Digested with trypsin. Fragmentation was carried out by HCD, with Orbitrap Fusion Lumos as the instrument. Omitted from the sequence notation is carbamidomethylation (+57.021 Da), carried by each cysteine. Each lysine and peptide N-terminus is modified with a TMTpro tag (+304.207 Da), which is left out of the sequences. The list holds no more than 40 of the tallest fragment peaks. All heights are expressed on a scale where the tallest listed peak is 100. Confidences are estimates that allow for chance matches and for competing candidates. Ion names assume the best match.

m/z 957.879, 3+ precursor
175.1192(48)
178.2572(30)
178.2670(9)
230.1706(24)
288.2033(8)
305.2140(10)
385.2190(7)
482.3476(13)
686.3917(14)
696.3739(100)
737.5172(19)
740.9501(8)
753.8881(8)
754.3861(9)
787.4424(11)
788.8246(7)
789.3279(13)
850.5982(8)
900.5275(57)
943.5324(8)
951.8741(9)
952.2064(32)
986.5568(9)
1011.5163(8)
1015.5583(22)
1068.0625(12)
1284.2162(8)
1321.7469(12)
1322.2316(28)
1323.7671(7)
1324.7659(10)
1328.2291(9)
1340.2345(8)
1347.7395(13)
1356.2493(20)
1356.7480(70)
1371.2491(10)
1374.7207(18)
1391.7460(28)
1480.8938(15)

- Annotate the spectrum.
  175.12 (y1) | 288.20 (y2) | 686.39 (y6) | 787.44 (y7) | 900.53 (y8) | 1015.56 (y9) | 1391.75 (y12) | 696.37 (y12^2) | 753.89 (y13^2) | 1011.52 (y18^2) | 1068.06 (y19^2) | 737.52 (b1) | 850.60 (b2) | 482.35 (b3^2) | 1480.89 (b8) | 740.95 (b8^2) | 986.56 (b12^2) | 385.22 (y3-NH3) | 1374.72 (y12-NH3) | 1284.22 (b18-NH3^2) | 951.87 (parent-H2O^3) | 952.21 (parent-NH3^3) | 305.21 (whole tag) | 754.39 (y13^2 isotope)

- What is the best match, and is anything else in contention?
  KLLVSSEDYGRDLTGVQNLR, probability 99%

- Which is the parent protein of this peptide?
  Spectrin alpha chain, non-erythrocytic 1 (Sptan1, P16546), residues 1784 to 1803.